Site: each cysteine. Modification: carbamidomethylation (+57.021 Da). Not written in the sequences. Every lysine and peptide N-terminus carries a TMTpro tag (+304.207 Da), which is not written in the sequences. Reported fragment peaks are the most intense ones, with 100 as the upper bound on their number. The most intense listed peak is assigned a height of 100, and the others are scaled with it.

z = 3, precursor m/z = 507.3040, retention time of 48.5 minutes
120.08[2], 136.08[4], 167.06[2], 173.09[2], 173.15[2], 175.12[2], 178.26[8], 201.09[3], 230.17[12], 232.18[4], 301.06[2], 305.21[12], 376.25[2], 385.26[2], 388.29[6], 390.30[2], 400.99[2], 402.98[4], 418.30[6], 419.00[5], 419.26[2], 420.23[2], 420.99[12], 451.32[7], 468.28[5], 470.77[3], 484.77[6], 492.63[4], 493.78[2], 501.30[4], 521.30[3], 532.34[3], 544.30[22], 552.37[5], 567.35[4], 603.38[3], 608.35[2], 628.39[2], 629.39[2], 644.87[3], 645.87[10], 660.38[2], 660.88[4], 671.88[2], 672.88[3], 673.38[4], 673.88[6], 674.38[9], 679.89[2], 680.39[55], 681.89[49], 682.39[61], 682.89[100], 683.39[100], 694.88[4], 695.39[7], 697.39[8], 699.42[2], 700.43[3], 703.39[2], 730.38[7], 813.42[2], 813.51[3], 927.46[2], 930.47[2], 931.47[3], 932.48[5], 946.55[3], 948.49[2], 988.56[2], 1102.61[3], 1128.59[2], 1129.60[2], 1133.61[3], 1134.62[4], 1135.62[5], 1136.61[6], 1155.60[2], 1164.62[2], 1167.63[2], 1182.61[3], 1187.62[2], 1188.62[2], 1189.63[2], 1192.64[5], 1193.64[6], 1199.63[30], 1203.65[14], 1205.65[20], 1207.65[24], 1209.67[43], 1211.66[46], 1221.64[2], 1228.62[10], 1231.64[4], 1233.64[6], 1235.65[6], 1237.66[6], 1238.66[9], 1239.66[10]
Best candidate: INATLETK and a sodium ion in place of a proton (+21.982 Da), position not fixed by the fragments
Match confidence: 40%
Alternatives: none in contention
Neutral mass: 1518.890 Da
Annotation:
305.21: whole tag
390.30: a1
418.30: b1
451.32: y1
501.30: p-H2O³⁺
532.34: b2
552.37: y2
603.38: b3
703.39: y3
988.56: y6
1102.61: y7

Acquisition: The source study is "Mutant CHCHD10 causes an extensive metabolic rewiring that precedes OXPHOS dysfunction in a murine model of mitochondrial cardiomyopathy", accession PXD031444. The sample originates from Mus musculus. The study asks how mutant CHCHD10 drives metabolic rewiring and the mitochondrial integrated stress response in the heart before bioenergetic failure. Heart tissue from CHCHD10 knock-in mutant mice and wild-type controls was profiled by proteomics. Experimental condition: material: heart. Digestion: trypsin. Fragmentation by HCD; spectra measured on Orbitrap Fusion Lumos.